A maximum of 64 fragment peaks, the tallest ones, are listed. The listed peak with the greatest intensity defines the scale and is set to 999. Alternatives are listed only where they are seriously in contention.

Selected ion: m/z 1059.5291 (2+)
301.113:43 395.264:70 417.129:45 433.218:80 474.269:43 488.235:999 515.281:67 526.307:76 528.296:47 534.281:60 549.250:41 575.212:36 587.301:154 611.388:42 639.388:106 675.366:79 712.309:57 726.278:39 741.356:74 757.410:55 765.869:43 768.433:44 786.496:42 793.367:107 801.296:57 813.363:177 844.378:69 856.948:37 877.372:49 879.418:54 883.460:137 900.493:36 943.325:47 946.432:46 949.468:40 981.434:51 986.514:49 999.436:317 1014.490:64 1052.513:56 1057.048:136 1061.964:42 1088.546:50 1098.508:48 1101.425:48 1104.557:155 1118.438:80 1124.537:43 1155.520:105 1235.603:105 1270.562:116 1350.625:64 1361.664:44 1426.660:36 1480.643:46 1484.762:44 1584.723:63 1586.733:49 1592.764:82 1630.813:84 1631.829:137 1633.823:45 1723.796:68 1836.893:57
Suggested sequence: PAILMLEDMPSYGLVPDEK
Estimated confidence: 99%
PTMs: none | Formula: C95H152N20O30S2 | Explained intensity: 46% | Backbone bonds with an ion: 10 of 18 | Measured neutral mass: 2117.044 Da | Order taken from the database: P1-I3, P10-Y12, G13-L14, P16-K19
Matched peaks:
488.235 → y4
1104.557 → y10
587.301 → y5
883.460 → b8
1631.829 → b15 M+1
639.388 → b6
1235.603 → y11
1630.813 → b15
1592.764 → y14
526.307 → b5
395.264 → b4
1723.796 → y15
1350.625 → y12
1014.490 → b9
1836.893 → y16
757.410 → y7
768.433 → b7
1361.664 → b12

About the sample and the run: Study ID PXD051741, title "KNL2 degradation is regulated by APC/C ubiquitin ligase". The biological source of the sample is Arabidopsis thaliana. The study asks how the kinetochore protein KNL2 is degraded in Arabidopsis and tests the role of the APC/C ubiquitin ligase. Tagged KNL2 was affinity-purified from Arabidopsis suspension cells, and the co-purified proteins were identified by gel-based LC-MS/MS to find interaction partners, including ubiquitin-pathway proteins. Digestion protease: trypsin. The instrument in this experiment was maXis.